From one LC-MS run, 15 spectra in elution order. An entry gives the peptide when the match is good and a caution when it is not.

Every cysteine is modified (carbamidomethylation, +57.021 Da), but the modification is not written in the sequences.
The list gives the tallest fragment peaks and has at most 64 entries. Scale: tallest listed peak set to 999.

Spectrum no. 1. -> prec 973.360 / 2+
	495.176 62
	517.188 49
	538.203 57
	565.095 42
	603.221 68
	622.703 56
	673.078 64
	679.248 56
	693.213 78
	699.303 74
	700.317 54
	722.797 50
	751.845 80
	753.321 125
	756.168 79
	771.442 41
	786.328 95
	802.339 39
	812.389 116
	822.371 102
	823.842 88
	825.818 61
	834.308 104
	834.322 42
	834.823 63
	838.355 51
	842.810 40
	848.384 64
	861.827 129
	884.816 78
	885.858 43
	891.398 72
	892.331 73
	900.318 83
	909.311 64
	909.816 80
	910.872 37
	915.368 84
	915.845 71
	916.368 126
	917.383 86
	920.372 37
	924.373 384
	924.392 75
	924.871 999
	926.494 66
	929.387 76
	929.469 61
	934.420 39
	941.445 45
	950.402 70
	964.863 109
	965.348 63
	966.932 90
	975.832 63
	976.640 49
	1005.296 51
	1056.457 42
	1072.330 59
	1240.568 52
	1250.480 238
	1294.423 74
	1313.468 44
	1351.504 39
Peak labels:
812.389	y7+
941.445	y8+ +E
1056.457	y9+ +D
834.322	y16++
1005.296	b10+
900.318	b17++
825.818	y16-NH3++
924.373	precursor-H3PO4++
964.863	precursor-NH3++
834.823	y16++ isotope
Call: YDEGSGGS(ph)GDEGRDEAHK [more likely than not, 65%]; YDEGS(ph)GGSGDEGRDEAHK [less likely, 25%]
Same sequence; the site is what is uncertain.

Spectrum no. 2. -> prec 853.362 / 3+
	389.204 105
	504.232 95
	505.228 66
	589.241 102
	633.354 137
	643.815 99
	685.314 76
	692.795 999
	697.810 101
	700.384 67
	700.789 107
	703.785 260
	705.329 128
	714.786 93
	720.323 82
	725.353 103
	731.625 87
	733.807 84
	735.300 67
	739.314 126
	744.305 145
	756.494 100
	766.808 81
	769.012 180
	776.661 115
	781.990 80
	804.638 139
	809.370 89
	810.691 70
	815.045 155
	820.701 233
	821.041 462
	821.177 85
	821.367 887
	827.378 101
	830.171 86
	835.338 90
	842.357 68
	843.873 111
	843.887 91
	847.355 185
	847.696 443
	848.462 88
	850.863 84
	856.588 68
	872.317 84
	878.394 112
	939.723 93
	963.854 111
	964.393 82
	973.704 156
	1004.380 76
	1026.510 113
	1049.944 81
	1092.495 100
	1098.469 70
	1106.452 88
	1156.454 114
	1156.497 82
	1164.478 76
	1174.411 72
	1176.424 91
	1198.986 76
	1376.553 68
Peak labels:
705.329	y6+
733.807	y12++
1164.478	y20++
776.661	y20+++
504.232	b5+
744.305	b13++
843.873	b15++ +KA
1106.452	b19++
735.300	b13-H2O++
878.394	b16-H3PO4++
820.701	precursor-H3PO4+++
847.355	precursor-H2O+++
847.696	precursor-NH3+++
821.041	precursor-H3PO4+++ isotope
Call: ETSVSKEDTDHEEKAS(ph)NEDVTK [highly likely, 85%]; other [less likely, 15%]
Molecular formula: C99H161N28O49P; Explained intensity: 26%; Bonds covered: 7 of 21

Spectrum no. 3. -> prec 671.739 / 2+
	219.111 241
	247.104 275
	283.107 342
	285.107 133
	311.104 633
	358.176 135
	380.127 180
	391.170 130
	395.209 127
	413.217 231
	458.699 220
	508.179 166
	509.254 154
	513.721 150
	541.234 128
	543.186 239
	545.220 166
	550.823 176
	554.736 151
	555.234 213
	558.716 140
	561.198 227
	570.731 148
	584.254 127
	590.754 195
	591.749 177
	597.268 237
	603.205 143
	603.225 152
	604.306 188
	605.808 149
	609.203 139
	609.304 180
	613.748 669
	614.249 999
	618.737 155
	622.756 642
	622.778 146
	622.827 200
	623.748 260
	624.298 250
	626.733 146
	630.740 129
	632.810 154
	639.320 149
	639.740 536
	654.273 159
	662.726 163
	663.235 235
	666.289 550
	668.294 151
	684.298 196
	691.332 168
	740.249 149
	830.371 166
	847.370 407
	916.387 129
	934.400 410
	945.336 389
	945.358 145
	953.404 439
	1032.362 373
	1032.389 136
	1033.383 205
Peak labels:
413.217	y3+ +HTR
945.336	y7+
1032.389	y8+ +S
311.104	b2+ +M(ox)Y
561.198	b4+ +SY
395.209	y3-H2O+
597.268	y5-H3PO4+
684.298	y6-H3PO4+
847.370	y7-H3PO4+
934.400	y8-H3PO4+
508.179	y8-NH3++
247.104	b2-CH4SO+
380.127	b3-H2O+
543.186	b4-H2O+
283.107	a2+
622.756	precursor-H3PO4++
639.740	precursor-CH4SO++
662.726	precursor-H2O++
663.235	precursor-NH3++
Call: M(ox)YSYSS(ph)DHTR [highly likely, 90%]; M(ox)YSYSSDHT(ph)R [less likely, 5%]
Same sequence; the site is what is uncertain.
Molecular formula: C52H76N15O23PS; Explained intensity: 37%; Bonds covered: 4 of 9

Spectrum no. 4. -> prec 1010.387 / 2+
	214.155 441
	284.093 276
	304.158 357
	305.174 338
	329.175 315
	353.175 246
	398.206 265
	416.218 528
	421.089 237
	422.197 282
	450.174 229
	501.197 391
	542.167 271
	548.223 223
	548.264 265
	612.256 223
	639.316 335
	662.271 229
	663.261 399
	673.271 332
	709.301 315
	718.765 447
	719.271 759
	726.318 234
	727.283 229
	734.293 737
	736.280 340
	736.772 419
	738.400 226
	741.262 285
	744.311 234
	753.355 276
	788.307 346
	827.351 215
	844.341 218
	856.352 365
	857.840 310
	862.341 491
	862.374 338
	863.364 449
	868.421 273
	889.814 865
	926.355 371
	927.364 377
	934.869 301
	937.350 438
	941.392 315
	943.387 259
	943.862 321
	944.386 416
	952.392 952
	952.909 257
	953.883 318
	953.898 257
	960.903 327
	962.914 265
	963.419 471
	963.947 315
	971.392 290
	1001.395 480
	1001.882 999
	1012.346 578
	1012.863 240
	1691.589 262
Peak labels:
304.158	y2+ +ER
548.223	y4+ +ED
663.261	y5+ +D
734.293	y6+ +A
862.341	y7+ +Q
963.419	y8+ +T
1691.589	y15+
889.814	y16++ +S
329.175	b3+ +QLS
416.218	b4+ +S
844.341	y7-H2O+
937.350	y17-H2O++
398.206	b4-H2O+
744.311	b8-NH3+
214.155	a2+
1001.395	precursor-H2O++
1001.882	precursor-NH3++
Call: QLSSSSGNT(ph)DTQADEDER [about even, 45%]; QLSSSSGNTDT(ph)QADEDER [less likely, 30%]; QLSSSS(ph)GNTDTQADEDER [less likely, 10%]; QLSSS(ph)SGNTDTQADEDER [less likely, 5%]
Same sequence; the site is what is uncertain.

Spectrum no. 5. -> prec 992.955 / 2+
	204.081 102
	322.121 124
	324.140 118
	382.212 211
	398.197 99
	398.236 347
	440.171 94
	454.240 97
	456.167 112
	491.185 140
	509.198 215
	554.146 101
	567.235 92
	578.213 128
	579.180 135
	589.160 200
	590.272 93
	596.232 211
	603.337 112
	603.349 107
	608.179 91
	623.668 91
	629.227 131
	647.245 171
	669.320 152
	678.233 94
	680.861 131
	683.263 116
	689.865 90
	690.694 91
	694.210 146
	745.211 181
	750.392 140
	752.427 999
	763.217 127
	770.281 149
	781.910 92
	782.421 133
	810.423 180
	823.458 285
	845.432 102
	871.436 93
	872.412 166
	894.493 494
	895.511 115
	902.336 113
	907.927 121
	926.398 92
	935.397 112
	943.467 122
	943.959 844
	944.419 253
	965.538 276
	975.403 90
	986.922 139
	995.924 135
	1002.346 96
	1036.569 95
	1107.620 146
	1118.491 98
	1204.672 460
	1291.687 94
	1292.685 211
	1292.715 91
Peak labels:
398.236	y4+
752.427	y7+ +PEK
823.458	y8+ +A
894.493	y9+ +A
965.538	y10+ +A
1036.569	y11+ +A
1107.620	y12+ +A
1204.672	y13+ +P
1291.687	y14+ +S
689.865	y15++ +S
781.910	y17++ +PS
810.423	y18++ +G
694.210	b7+
680.861	y15-H2O++
509.198	b6-H3PO4+
589.160	b6-H2O+
596.232	b7-H3PO4+
683.263	b8-H3PO4+
763.217	b8-H2O+
1002.346	b11-H2O+
943.959	precursor-H3PO4++
Call: (pyro)-QSS(ph)GPSSSPAAAAAPEKPGPK [less likely, 35%]; (pyro)-QSSGPS(ph)SSPAAAAAPEKPGPK [less likely, 35%]; (pyro)-QS(ph)SGPSSSPAAAAAPEKPGPK [less likely, 25%]
Same sequence; the site is what is uncertain.

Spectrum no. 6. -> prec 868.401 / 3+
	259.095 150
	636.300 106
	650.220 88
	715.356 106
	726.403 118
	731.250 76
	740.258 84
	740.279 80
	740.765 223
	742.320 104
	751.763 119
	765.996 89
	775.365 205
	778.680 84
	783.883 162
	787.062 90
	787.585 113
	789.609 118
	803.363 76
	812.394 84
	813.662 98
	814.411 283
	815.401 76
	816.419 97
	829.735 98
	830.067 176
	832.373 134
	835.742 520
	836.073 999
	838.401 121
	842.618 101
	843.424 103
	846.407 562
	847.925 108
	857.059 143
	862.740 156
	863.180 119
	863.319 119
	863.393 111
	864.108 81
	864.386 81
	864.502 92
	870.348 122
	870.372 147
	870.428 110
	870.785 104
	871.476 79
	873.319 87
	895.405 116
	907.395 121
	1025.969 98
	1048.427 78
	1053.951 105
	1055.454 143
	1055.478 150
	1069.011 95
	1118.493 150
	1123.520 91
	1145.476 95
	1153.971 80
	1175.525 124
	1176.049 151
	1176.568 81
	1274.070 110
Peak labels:
814.411	y7+
832.373	y15++
1175.525	y23++
1055.478	b11+
895.405	b18++
1053.951	b21++ +PYG
847.925	y16-H3PO4++
1123.520	y22-NH3++
846.407	b18-H3PO4++
1069.011	b22-H3PO4++
835.742	precursor-H3PO4+++
862.740	precursor-NH3+++
836.073	precursor-H3PO4+++ isotope
Call: RPSGTGTGPEDGRPSLGS(ph)PYGQPPR [highly likely, 85%]; other [less likely, 15%]
Molecular formula: C106H168N35O40P; Explained intensity: 38%; Bonds covered: 5 of 24

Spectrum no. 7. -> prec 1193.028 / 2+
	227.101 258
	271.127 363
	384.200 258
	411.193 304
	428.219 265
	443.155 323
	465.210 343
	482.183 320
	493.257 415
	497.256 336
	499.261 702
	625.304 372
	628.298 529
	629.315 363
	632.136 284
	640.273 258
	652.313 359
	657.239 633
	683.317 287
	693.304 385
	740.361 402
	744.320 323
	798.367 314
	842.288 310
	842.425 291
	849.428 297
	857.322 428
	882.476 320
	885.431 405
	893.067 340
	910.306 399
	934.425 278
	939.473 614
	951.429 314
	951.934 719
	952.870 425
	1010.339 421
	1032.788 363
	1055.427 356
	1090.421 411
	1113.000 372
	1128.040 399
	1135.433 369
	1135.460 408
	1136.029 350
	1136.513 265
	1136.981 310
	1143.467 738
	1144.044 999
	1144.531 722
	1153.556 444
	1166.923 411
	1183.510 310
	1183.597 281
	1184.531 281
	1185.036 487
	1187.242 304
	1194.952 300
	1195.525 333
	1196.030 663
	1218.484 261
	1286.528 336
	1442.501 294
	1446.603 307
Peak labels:
882.476	y8+
939.473	y9+ +G
499.261	b5+
628.298	b6+ +E
1446.603	b14+
625.304	y13-H2O++
384.200	b4-H2O+
1144.044	precursor-H3PO4++
1184.531	precursor-NH3++
1185.036	precursor-NH3++ isotope
Call: TRGSPEPS(ph)PEAAADGPTVSPPER [about even, 40%]; TRGS(ph)PEPSPEAAADGPTVSPPER [less likely, 20%]; other [about even, 40%]
Same sequence; the site is what is uncertain.

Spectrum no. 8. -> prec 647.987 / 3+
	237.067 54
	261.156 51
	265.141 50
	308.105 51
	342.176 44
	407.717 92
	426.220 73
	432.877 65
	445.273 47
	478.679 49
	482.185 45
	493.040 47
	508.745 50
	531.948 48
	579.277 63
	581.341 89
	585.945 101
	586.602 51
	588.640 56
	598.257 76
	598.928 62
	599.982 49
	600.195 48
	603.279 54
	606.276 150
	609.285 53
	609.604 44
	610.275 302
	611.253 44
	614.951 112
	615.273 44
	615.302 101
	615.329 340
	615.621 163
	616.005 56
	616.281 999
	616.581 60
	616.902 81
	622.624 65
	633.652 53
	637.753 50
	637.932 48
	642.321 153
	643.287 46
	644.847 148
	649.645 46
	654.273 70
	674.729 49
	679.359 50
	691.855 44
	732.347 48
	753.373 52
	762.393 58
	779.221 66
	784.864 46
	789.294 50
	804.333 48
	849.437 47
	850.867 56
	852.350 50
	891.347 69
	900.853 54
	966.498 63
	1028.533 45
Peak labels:
261.156	y2+ +NK
445.273	y4+ +AI
762.393	y7+ +DTT
966.498	y9+ +GF
644.847	y12++ +PPK
654.273	b6+
784.864	b15++
679.359	y13-H3PO4++
508.745	b10-NH3++
849.437	b17-H3PO4++
615.329	precursor-H3PO4+++
642.321	precursor-NH3+++
Call: SGTLKS(ph)PPKGFDTTAINK [more likely than not, 80%]; other [less likely, 20%]

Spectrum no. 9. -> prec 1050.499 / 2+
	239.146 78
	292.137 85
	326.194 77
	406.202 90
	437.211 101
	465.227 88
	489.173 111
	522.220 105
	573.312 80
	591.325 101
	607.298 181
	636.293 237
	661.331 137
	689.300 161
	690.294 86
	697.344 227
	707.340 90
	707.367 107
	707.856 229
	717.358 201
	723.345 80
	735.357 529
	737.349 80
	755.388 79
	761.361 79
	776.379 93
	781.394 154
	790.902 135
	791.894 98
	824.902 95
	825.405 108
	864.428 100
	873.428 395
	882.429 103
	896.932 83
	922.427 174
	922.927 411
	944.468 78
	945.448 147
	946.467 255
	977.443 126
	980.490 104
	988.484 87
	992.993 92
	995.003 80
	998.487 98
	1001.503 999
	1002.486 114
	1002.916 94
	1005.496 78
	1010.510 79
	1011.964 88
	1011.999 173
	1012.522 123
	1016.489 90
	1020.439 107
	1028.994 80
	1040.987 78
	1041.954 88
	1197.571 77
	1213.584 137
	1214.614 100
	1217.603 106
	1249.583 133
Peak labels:
776.379	y7+
944.468	y9+ +PA
1213.584	y12+ +PTA
607.298	y12++
922.427	y18++
998.487	y10-NH3+
689.300	y13-NH3++
697.344	y14-H3PO4++
781.394	y16-H3PO4++
824.902	y17-H3PO4++
873.428	y18-H3PO4++
977.443	y19-H2O++
239.146	b2-H2O+
591.325	b6-H2O+
1001.503	precursor-H3PO4++
825.405	y17-H3PO4++ isotope
Call: KQPSPAPT(ph)PTAPAGAACLER [about even, 55%]; KQPS(ph)PAPTPTAPAGAACLER [less likely, 30%]; other [less likely, 15%]
Same sequence; the site is what is uncertain.

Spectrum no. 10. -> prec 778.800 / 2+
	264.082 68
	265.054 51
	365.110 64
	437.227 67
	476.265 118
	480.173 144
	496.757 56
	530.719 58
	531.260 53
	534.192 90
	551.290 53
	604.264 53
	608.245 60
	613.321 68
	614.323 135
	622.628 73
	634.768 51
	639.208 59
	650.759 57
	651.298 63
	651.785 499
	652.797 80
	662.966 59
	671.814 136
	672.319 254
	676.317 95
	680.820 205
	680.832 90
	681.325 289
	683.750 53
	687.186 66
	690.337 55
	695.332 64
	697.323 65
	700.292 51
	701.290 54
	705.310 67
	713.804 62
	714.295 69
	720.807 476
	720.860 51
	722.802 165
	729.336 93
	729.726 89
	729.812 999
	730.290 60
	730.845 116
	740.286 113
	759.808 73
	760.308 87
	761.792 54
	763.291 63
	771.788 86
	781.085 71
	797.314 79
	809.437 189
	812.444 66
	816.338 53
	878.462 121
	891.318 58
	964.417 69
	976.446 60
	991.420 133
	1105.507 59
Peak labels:
476.265	y4+
613.321	y5+ +H
809.437	y7+ +PV
976.446	y8+ +S(ph)
651.785	y11++ +PDN
878.462	y8-H3PO4+
496.757	y9-H3PO4++
729.812	precursor-H3PO4++
Call: SS(ph)PDNS(ph)PVHGMLR [more likely than not, 80%]; S(ph)SPDNS(ph)PVHGMLR [less likely, 15%]
Same sequence; the site is what is uncertain.

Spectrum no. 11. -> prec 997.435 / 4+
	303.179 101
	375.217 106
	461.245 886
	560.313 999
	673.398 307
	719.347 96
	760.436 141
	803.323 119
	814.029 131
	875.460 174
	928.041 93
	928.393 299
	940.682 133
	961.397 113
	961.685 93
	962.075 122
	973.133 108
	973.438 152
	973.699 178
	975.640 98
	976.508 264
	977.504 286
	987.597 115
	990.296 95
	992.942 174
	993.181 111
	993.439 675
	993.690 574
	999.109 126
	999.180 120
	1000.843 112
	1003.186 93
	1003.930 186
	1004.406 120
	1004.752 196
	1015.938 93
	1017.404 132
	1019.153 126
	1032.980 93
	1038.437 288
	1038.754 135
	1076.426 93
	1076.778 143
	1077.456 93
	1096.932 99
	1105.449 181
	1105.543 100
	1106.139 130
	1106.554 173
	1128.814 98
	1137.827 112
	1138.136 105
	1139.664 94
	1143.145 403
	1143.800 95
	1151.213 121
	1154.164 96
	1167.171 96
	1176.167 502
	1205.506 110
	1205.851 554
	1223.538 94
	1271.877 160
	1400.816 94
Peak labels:
303.179	y2+ +QR
461.245	y4+ +SA
560.313	y5+ +V
673.398	y6+ +L
760.436	y7+ +S
875.460	y8+ +D
976.508	y9+ +T
1105.543	y10+ +E
1105.449	b11+
961.397	b28+++
1004.406	b29+++ +E
1143.145	b33+++
1176.167	b34+++ +V
992.942	precursor-H2O++++
993.181	precursor-NH3++++
977.504	y9+ isotope
Call: T(ph)GGIGDSRPPSFHPHAGGGSQENLDNDTETDSLVSAQR [less likely, 20%]; TGGIGDS(ph)RPPSFHPHAGGGSQENLDNDTETDSLVSAQR [less likely, 20%]; TGGIGDSRPPS(ph)FHPHAGGGSQENLDNDTETDSLVSAQR [less likely, 10%]; other [about even, 50%]
Same sequence; the site is what is uncertain.

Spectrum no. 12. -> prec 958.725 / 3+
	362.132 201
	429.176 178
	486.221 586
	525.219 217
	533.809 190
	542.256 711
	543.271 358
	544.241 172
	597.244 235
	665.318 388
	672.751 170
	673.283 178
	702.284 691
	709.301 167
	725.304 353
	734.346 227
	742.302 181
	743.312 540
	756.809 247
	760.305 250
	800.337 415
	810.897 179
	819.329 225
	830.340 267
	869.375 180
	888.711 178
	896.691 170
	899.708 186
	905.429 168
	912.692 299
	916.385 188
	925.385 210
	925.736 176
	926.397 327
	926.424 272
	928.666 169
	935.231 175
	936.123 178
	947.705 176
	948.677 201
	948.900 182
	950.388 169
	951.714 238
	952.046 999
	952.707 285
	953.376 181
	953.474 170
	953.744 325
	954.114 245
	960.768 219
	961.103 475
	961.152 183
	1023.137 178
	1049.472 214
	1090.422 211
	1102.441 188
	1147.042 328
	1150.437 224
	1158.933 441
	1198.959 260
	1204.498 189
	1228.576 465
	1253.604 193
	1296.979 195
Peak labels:
542.256	y6+
702.284	y7+ +C
830.340	y8+ +Q
1090.422	y10+ +EM
486.221	b5+
743.312	b8+ +GEA
800.337	b9+ +G
725.304	b8-H2O+
952.707	precursor-H2O+++
Call: DGAELGEAGGST(ph)PNTVTM(ox)EMQCPPGNAS [about even, 50%]; DGAELGEAGGSTPNT(ph)VTM(ox)EMQCPPGNAS [less likely, 15%]; DGAELGEAGGS(ph)TPNTVTM(ox)EMQCPPGNAS [less likely, 15%]; DGAELGEAGGSTPNTVT(ph)M(ox)EMQCPPGNAS [less likely, 5%]; other [less likely, 15%]
Same sequence; the site is what is uncertain.

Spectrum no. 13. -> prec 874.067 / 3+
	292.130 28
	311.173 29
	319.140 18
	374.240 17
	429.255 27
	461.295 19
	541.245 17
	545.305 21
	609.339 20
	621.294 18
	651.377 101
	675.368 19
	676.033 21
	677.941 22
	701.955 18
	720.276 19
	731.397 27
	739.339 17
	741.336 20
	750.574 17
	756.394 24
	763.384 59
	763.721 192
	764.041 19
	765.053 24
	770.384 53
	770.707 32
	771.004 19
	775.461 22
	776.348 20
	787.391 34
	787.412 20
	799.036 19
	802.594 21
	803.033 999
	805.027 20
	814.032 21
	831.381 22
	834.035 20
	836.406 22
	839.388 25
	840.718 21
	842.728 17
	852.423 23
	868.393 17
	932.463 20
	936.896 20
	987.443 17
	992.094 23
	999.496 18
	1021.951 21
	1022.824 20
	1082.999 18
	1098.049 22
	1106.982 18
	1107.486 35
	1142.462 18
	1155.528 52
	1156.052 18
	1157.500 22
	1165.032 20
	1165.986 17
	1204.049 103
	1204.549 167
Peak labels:
651.377	y7+
1021.951	y18++
1106.982	y20++ +GL
1155.528	y21++ +P
1204.049	y22++ +P
803.033	y22+++
311.173	b3+ +NVP
868.393	precursor-NH3+++
1107.486	y20++ isotope
1204.549	y22++ isotope
Call: NVPPGLDEYNPFSDSRT(ph)PPPGGVK [less likely, 25%]; NVPPGLDEYNPFSDS(ph)RTPPPGGVK [less likely, 10%]; NVPPGLDEY(ph)NPFSDSRTPPPGGVK [less likely, 10%]; NVPPGLDEYNPFS(ph)DSRTPPPGGVK [less likely, 10%]; other [about even, 45%]
Same sequence; the site is what is uncertain.

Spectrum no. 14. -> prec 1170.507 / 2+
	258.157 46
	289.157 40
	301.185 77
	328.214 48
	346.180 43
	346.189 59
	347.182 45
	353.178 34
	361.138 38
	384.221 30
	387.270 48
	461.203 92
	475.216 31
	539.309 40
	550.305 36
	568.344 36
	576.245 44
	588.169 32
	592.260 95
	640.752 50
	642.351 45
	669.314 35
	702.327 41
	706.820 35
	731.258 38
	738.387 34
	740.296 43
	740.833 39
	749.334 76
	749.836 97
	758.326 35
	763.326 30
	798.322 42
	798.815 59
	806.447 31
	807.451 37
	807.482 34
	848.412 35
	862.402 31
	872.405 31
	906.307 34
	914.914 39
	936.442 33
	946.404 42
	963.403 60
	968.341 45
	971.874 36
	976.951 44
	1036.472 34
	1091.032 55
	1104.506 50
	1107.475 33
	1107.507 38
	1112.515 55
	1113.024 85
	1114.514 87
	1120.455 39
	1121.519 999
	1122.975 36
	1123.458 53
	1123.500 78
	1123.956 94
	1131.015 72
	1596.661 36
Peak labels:
289.157	y2+ +NR
346.180	y3+ +G
461.203	y4+ +D
576.245	y5+ +D
906.307	y7+ +YS(ph)
640.752	y10++ +FAR
798.322	y13++ +SLD
749.334	y13-H3PO4++
1121.519	precursor-H3PO4++
749.836	y13-H3PO4++ isotope
Call: AGSISTLDSLDFARYS(ph)DDGNR [highly likely, 90%]
Molecular formula: C94H147N28O40P; Explained intensity: 38%; Bonds covered: 7 of 20

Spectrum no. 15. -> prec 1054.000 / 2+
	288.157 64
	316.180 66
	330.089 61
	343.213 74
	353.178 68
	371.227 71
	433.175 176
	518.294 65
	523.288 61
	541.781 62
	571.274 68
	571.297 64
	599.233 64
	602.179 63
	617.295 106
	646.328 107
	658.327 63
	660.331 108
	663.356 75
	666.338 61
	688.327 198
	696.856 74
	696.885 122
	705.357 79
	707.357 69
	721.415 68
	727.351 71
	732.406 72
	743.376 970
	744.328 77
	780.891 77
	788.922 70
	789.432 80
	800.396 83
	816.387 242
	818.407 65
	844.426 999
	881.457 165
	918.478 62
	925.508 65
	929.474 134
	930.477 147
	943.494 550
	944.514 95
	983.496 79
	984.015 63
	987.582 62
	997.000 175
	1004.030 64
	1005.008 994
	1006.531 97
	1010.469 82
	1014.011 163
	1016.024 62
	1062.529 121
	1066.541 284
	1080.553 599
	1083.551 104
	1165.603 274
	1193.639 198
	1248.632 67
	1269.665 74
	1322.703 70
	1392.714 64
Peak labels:
646.328	y6+
743.376	y7+ +P
844.426	y8+ +T
943.494	y9+ +V
1080.553	y10+ +H
1193.639	y11+ +L
1392.714	y13+ +AQ
788.922	y15++ +LA
571.297	y5-H2O+
1062.529	y10-H2O+
881.457	y17-NH3++
433.175	b4-H3PO4+
617.295	b6-H3PO4+
688.327	b7-H3PO4+
816.387	b8-H3PO4+
929.474	b9-H3PO4+
1066.541	b10-H3PO4+
1165.603	b11-H3PO4+
1005.008	precursor-H3PO4++
930.477	b9-H3PO4+ isotope
Call: T(ph)FSDLAAQLHVTPGSAQQR [more likely than not, 75%]; TFS(ph)DLAAQLHVTPGSAQQR [less likely, 25%]
Same sequence; the site is what is uncertain.

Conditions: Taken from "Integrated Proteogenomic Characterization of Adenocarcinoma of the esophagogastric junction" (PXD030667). Source organism: Homo sapiens. The protein sample was treated with trypsin for digestion. Run on autoflex.